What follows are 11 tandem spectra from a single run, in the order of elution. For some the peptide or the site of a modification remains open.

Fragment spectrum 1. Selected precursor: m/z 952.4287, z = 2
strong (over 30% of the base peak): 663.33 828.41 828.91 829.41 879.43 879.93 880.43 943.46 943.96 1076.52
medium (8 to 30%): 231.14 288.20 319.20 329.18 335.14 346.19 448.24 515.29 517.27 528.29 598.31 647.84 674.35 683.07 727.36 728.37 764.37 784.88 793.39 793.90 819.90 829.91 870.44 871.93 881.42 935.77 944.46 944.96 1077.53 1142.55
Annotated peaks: 319.20 y3 +ATQ, 448.24 y4 +E, 663.33 y6 +SQ, 764.37 y7 +T, 1076.52 y10 +PSQ, 598.31 b5, 727.36 b6 +E, 828.41 b7 +T, 793.39 b14²⁺, 828.91 b15²⁺ +A, 879.43 b16²⁺ +T, 231.14 y2-NH3, 943.46 precursor-H2O²⁺, 728.37 b6+i, 1077.53 y10+i
Likeliest peptide: K(cm)PENAETPSQTSQEATQ - more likely than not

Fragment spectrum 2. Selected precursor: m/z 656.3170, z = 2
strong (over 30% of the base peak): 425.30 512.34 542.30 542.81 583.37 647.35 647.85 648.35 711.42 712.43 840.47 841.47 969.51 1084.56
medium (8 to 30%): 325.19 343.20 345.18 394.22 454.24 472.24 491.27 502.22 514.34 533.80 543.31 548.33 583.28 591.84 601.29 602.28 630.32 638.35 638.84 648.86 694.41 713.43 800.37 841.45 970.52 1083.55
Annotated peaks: 425.30 y3 +HLR, 512.34 y4 +S, 583.37 y5 +A, 711.42 y6 +Q, 840.47 y7 +E, 969.51 y8 +E, 1083.55 y9 +N, 542.30 y9²⁺, 591.84 y10²⁺ +V, 343.20 b3 +EVN, 472.24 b4 +E, 601.29 b5 +E, 800.37 b7 +QA, 694.41 y6-NH3, 325.19 b3-H2O, 454.24 b4-H2O, 647.35 precursor-H2O²⁺, 712.43 y6+i, 841.45 y7+i, 970.52 y8+i
Likeliest peptide: EVNEEQASHLR - almost certain

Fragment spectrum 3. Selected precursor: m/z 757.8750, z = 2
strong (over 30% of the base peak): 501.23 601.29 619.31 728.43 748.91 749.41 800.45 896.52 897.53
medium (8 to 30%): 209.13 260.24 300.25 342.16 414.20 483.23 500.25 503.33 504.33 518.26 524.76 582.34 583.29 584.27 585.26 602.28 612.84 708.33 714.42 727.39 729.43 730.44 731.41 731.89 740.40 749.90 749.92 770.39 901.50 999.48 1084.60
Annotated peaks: 260.24 y2 +IK, 503.33 y4 +N(deam)Q, 728.43 y6 +PQ, 896.52 y8 +PA, 1084.60 y10 +ST, 518.26 b5, 619.31 b6 +T, 300.25 b3-NH3, 414.20 b4-NH3, 500.25 b5-H2O, 501.23 b5-NH3, 601.29 b6-H2O, 770.39 b8-NH3, 748.91 precursor-H2O²⁺, 504.33 y4+i, 729.43 y6+i, 897.53 y8+i
Likeliest peptide: QTSNSTPAPQN(deam)QIK - about even; or QTSNSTPAPQNQ(deam)IK - less likely; or QTSNSTPAPQ(deam)NQIK - less likely
The doubt is over which residue is modified.

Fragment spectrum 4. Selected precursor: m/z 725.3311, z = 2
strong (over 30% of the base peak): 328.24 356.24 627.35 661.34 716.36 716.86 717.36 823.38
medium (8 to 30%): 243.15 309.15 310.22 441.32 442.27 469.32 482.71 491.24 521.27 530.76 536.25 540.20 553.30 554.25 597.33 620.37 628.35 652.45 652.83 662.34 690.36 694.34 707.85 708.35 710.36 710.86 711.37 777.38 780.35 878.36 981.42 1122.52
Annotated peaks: 310.22 y2 +YK, 627.35 y5 +PGY, 780.35 y6 +E(al), 981.42 y8 +SN, 491.24 y8²⁺, 661.34 y11²⁺ +NII, 243.15 b3 +AGN, 356.24 b4 +I, 469.32 b5 +I, 823.38 b8 +SNE(al), 1122.52 b11-H2O, 328.24 a4, 441.32 a5, 652.45 b7-H2O or y11-H2O²⁺, 716.36 precursor-H2O²⁺, 628.35 y5+i
Likeliest peptide: AGNIISNEPGYYK with an aluminium ion in place of three protons (+23.958 Da) (unlocalised) - highly likely

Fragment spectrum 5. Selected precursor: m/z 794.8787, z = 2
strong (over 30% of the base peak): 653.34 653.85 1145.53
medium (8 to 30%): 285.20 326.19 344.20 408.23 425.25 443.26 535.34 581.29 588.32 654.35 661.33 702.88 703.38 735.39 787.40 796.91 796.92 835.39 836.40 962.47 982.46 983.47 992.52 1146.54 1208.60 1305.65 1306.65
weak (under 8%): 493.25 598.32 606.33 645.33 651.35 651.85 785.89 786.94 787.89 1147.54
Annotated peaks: 493.25 y4, 835.39 y8, 982.46 y9 +F, 1145.53 y10 +Y, 344.20 b4, 443.26 b5 +V, 606.33 b6 +Y, 645.33 y6-H2O, 326.19 b4-H2O, 425.25 b5-H2O, 588.32 b6-H2O, 735.39 b7-H2O, 836.40 y8+i, 983.47 y9+i, 1146.54 y10+i
Likeliest peptide: GGKTVYFGDLGEGC(cam)K with an M+1 precursor - highly likely

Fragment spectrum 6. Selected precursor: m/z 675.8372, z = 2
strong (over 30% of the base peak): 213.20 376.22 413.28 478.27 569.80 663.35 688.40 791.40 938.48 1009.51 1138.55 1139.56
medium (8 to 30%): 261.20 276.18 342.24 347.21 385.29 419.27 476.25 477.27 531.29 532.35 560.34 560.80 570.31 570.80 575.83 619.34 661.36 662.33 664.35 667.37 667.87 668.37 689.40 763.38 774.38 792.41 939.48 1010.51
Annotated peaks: 261.20 y2 +KN, 376.22 y3 +D, 477.27 y4 +T, 663.35 y5 +W, 791.40 y6 +Q, 938.48 y7 +F, 1009.51 y8 +A, 1138.55 y9 +E, 569.80 y9²⁺, 619.34 y10²⁺ +V, 213.20 b2 +LV, 342.24 b3 +E, 413.28 b4 +A, 560.34 b5 +F, 688.40 b6 +Q, 774.38 y6-NH3, 560.80 y9-H2O²⁺, 385.29 a4, 664.35 y5+i, 689.40 b6+i, 792.41 y6+i, 939.48 y7+i, 1010.51 y8+i, 1139.56 y9+i
Likeliest peptide: LVEAFQWTDKN - almost certain

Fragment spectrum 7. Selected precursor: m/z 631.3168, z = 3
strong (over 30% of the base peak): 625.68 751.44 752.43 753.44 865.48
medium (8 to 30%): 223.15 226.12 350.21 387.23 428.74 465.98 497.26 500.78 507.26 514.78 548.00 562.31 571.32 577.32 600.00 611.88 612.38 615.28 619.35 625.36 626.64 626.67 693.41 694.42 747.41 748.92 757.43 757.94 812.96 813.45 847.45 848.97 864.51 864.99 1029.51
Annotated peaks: 694.42 y6, 751.44 y7 +G, 864.51 y8 +I, 611.88 y11²⁺ +K(cm)AT, 577.32 y15³⁺, 507.26 b4, 428.74 b6²⁺ +YK(cm), 514.78 b8²⁺ +AT, 571.32 b9²⁺ +I, 600.00 b10²⁺ +G, 562.31 b9-H2O²⁺, 223.15 a2, 757.43 y13²⁺ or b13-H2O²⁺, 625.68 precursor-H2O³⁺
Likeliest peptide: YSQQYK(cm)ATIGADFLTK - more likely than not

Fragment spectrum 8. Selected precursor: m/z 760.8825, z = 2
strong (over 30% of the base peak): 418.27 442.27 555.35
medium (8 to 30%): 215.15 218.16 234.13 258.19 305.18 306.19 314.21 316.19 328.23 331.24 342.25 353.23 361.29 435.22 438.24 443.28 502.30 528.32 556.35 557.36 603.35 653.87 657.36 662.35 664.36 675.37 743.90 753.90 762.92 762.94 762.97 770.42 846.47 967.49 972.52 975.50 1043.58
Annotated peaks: 218.16 y2 +AQ, 305.18 y3 +S, 418.27 y4 +L, 675.37 y6 +EQ, 215.15 b2 +DV, 314.21 b3 +V, 442.27 b4 +Q, 555.35 b5 +L, 846.47 b7 +YQ, 975.50 b8 +E, 528.32 y5-H2O, 657.36 y6-H2O, 556.35 b5+i
Likeliest peptide: DVVQLYQEQLSAQ - almost certain

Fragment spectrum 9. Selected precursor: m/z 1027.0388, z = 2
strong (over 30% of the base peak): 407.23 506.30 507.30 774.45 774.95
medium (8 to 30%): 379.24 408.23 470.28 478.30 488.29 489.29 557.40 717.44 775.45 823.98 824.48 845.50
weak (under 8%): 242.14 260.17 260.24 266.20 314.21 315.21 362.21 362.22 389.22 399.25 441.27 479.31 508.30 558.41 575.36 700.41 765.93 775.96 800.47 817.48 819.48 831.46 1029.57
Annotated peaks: 557.40 y5, 717.44 y6 +C(cam), 845.50 y7 +Q, 774.45 y13²⁺, 823.98 y14²⁺ +V, 407.23 b4, 506.30 b5 +V, 817.48 b8 +PTI, 700.41 y6-NH3, 242.14 b3-H2O, 389.22 b4-H2O, 488.29 b5-H2O, 800.47 b8-NH3, 379.24 a4, 478.30 a5, 575.36 a6, 408.23 b4+i, 507.30 b5+i, 558.41 y5+i
Likeliest peptide: STAFVPTIEYVQC(cam)PTVIK - highly likely

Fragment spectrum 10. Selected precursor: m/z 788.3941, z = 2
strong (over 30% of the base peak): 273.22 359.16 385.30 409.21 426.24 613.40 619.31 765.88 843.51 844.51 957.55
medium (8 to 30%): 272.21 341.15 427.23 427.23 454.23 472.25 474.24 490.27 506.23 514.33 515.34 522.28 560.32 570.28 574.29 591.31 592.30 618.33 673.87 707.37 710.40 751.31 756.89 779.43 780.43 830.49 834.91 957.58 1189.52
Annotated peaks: 272.21 y2 +PR, 385.30 y3 +I, 514.33 y4 +E, 613.40 y5 +V, 843.51 y7 +MV, 957.55 y8 +N, 359.16 b3 +ENN(deam), 472.25 b4 +I, 619.31 b5 +F, 341.15 b3-H2O, 454.23 b4-H2O, 591.31 a5, 779.43 precursor-H2O²⁺
Likeliest peptide: ENN(deam)IFNMVVEIPR - more likely than not; or EN(deam)NIFNMVVEIPR - less likely
The doubt is over which residue is modified.

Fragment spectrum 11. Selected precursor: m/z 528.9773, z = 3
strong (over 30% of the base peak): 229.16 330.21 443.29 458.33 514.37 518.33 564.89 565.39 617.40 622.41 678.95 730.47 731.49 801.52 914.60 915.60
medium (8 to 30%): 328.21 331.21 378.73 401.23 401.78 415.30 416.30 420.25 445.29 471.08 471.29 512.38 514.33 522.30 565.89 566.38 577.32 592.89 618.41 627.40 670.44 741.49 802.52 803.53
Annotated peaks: 518.33 y4, 617.40 y5 +V, 730.47 y6 +L, 801.52 y7 +A, 401.23 y7²⁺, 914.60 y8 +L, 514.37 y9²⁺ +I, 564.89 y10²⁺ +T, 622.41 y11²⁺ +D, 415.30 y11³⁺, 678.95 y12²⁺ +I, 229.16 b2 +EV, 731.49 y6+i, 802.52 y7+i
Likeliest peptide: EVIDTILALVK(cam)DAK - more likely than not; or EVIDTILALVKDAK(cam) - less likely
The doubt is over which residue is modified.

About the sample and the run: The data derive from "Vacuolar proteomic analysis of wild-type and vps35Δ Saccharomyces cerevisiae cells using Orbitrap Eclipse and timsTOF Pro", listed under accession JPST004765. The sample was sourced from Saccharomyces cerevisiae. Label-free proteomics of vacuoles isolated from wild-type and vps35Δ (retromer-deficient) Saccharomyces cerevisiae BY4741 cells harvested at stationary phase. The aim is to identify retromer cargoes that accumulate on vacuoles when retromer fails and that promote vacuolar membrane curvature linked to lipid droplet degradation. Vacuoles isolated from stationary-phase yeast cells; label-free LC-MS/MS acquired on Orbitrap Eclipse and timsTOF Pro for cross-validation. Recorded for this sample: strain: BY4741; material: isolated vacuoles; genotype: vps35 deletion; time: stationary phase. For digestion, trypsin was used. Fragments were measured at unit resolution, so match them within 0.5 m/z.